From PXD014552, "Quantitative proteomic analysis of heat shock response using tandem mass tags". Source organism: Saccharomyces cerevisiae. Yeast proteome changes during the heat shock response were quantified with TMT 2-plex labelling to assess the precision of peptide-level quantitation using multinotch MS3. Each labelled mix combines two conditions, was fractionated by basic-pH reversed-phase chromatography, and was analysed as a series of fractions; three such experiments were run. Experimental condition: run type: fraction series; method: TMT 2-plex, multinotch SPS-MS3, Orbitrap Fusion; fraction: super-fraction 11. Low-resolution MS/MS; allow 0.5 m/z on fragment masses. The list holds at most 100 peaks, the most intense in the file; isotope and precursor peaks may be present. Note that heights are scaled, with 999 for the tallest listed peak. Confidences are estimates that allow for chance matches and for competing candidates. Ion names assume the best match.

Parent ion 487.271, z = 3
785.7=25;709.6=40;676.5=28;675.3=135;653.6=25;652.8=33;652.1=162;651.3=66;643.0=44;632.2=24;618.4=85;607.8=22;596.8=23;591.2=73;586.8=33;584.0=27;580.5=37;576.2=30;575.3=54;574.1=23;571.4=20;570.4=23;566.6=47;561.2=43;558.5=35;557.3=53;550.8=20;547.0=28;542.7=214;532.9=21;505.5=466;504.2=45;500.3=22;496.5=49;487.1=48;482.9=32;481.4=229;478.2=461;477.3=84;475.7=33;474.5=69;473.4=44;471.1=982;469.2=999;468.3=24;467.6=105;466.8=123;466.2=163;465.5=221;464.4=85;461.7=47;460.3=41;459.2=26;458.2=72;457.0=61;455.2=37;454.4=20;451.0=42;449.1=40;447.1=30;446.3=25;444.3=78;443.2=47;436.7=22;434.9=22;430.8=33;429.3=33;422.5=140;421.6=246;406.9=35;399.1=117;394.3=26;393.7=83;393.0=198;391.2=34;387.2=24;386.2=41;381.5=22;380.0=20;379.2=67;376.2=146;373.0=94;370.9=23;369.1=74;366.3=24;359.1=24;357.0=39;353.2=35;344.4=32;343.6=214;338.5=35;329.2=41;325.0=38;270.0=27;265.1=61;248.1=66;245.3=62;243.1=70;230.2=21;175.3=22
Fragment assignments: 376.2: y1 +K[+229.1629]; 505.5: y2 +E; 618.4: y3 +L; 675.3: y4 +G; 343.6: b4++; 393.0: b5++ +V; 421.6: b6++ +G; 478.2: b7++ +L; 542.7: b8++ +E; 469.2: b7-H2O++; 481.4: precursor-H2O+++; 676.5: y4 isotope
Top hit: [+229.1629]-HGDM[+15.9949]VGLEK[+229.1629] (firm)
Elemental formula: C57[13C]8H108N14[15N]2O19S
Backbone bonds with an ion: 5 of 8
From protein: Serine palmitoyltransferase 2 (LCB2, P40970)
Position in protein: 269-277